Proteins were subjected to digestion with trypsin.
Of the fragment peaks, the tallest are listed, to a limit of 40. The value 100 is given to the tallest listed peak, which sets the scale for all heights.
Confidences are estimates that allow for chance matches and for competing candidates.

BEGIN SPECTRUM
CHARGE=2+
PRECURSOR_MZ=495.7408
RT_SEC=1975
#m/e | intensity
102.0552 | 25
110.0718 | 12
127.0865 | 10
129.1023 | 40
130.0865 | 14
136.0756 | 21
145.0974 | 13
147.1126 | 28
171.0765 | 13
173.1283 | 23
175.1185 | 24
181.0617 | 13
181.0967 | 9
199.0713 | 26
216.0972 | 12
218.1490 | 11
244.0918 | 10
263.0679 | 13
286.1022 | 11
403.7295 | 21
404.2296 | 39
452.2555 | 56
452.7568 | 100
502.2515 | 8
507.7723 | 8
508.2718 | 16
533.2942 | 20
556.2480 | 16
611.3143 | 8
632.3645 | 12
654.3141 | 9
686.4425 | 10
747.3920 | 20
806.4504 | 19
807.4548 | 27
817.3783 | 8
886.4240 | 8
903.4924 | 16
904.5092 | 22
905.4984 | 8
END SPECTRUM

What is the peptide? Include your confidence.
NEDVSEVAK - high

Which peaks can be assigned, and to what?
y_1 (147.1126), y_2 (218.1490), y_5 (533.2942), y_6 (632.3645), y_7 (747.3920), b_2 (244.0918), y_1-H2O (129.1023), y_1-NH3 (130.0865), a_2 (216.0972), imm(E) (102.0552)

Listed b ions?
b2.